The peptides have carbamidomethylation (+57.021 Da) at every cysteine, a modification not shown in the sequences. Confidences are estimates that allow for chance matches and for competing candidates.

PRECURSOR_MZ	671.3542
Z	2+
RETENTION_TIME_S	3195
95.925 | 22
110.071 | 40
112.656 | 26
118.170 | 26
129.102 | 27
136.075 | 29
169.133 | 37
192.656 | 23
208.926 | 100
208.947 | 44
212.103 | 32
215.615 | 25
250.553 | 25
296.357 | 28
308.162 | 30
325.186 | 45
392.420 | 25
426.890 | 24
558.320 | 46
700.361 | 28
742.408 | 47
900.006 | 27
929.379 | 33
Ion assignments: 558.320 is y5 | 742.408 is y7 +PS | 212.103 is b2 +NP | 325.186 is b3 +L | 129.102 is y1-H2O | 308.162 is b3-NH3
Hits:
  NPLFQPSPSLNK [0.90]
Modified residues: none | Molecular formula: C61H96N16O18 | Error: -11.2 ppm | Share of listed intensity explained: 29% | Backbone bonds with an ion: 4 of 11 | From protein: 3-hydroxyacyl-CoA dehydrogenase (HADH, A0ABI7YAW0) | Measured neutral mass: 1340.694 Da | Order not shown by the fragments: N1-P2, F4-Q5, P6-S7, P8-K12

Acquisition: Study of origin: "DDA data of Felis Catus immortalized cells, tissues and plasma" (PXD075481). Sampled organism(s): Felis catus. The sample: material: brain tissue; health: healthy. Protease: trypsin. The spectra come from Q Exactive HF, and fragmentation was by HCD.